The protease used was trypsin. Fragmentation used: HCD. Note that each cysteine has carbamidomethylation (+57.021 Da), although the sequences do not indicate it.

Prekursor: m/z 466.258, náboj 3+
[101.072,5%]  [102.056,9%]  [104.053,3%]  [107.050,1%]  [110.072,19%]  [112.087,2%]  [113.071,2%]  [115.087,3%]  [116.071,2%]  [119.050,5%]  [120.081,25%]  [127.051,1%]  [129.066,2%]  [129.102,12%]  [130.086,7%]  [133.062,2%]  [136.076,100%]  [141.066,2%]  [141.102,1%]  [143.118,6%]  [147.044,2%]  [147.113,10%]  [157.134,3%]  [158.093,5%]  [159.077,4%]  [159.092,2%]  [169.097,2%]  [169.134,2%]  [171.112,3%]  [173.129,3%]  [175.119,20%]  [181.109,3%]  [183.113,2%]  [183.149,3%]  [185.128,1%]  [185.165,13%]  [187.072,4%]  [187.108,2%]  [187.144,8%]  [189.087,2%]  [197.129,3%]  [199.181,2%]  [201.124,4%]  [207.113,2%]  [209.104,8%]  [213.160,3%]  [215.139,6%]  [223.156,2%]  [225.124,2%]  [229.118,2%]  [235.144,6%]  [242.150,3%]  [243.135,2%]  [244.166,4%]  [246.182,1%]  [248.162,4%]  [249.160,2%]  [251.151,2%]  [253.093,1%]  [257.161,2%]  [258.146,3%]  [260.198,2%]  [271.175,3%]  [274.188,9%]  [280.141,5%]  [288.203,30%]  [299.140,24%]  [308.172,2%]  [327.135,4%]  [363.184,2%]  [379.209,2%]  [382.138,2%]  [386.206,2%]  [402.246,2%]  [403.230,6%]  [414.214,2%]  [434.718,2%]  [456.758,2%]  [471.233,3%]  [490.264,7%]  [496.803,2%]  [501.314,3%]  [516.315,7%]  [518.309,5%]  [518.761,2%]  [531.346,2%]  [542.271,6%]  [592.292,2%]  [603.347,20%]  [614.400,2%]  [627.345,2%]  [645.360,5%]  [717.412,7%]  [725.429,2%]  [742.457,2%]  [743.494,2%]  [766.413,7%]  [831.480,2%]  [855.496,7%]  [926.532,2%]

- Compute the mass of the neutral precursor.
  1395.752 Da, where the mass equals 3 times (m/z − 1.00728).

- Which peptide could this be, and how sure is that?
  {"YVAHAPLELEVR": "very high, 99%"}

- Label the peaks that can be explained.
  175.119 y1, 274.188 y2, 403.230 y3, 516.315 y4, 645.360 y5, 855.496 y7, 926.532 y8, 471.233 b4, 542.271 b5, 158.093 y1-NH3, 257.161 y2-NH3, 386.206 y3-NH3, 627.345 y5-H2O, 235.144 a2, 280.141 internal AHA, 308.172 internal VAH, 379.209 internal VAHA, 102.056 imm. E, 110.072 imm. H, 112.087 imm. R-NH3, 136.076 imm. Y

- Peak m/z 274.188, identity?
  The ion at m/z 274.188 is y2, corresponding to the last 2 residues (VR), charge 1+.